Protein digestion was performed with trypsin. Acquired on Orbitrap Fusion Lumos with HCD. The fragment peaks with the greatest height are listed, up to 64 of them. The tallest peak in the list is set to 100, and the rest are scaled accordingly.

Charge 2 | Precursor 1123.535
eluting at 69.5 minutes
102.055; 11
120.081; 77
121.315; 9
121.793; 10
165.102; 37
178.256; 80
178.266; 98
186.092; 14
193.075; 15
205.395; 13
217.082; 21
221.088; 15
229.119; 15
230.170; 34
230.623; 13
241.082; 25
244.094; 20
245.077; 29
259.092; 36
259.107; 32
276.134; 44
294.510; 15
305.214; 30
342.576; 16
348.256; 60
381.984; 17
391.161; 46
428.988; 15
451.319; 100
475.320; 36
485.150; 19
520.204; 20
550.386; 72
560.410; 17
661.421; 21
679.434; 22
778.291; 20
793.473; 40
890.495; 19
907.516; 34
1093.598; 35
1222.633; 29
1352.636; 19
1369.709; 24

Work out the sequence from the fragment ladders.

The precursor sits at m/z 1123.535 with charge 2+, so the neutral mass is 2245.055 Da.

Reading the y ions from the C-terminus, with water plus a proton (19.018) as the start:
y1 451.319: +432.301 = K(+304.21)
y2 550.386: +99.067 = V
y3 679.434: +129.048 = E
y4 793.473: +114.039 = N
y5 907.516: +114.043 = N
y6 1093.598: +186.082 = W
y7 1222.633: +129.035 = E
y8 1369.709: +147.076 = F
Going from the last y ion to the whole peptide (MH+): 876.35 = a stretch of undetermined residues

Stepping through the b ions from the N-terminus, beginning from a proton (1.007):
b2 276.134: +275.127 = a gap that could be F + Q
b3 391.161: +115.027 = D
b4 520.204: +129.043 = E
b6 778.291: +258.087 = a mass that would fit E + E

From b 778.291, y 1369.709 and the neutral mass: 99.07 = V

Reading, N- to C-terminus: [gap 275.127]DE[gap 258.087]VFEWNNEVK(tmtpro) (unresolved stretches are given as masses).

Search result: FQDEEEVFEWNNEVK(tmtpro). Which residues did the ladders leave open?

The gap of 275.127 is FQ, calculated 275.127.
The gap of 258.087 is EE, calculated 258.085.
The peptide's calculated mass is 2245.050 Da.

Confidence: 0.99
Assignments:
- y1, 451.319
- y2, 550.386
- y3, 679.434
- y4, 793.473
- y5, 907.516
- y6, 1093.598
- y7, 1222.633
- y8, 1369.709
- b2, 276.134
- b3, 391.161
- b4, 520.204
- b6, 778.291
- y3-H2O, 661.421
- y5-NH3, 890.495
- b2-NH3, 259.107
- int(DE-CO), 217.082
- int(EV), 229.119
- int(EE-H2O), 241.082
- int(QD), 244.094
- int(DE), 245.077
- int(EE), 259.092
- imm E, 102.055
- imm F, 120.081
- tag ion, 305.214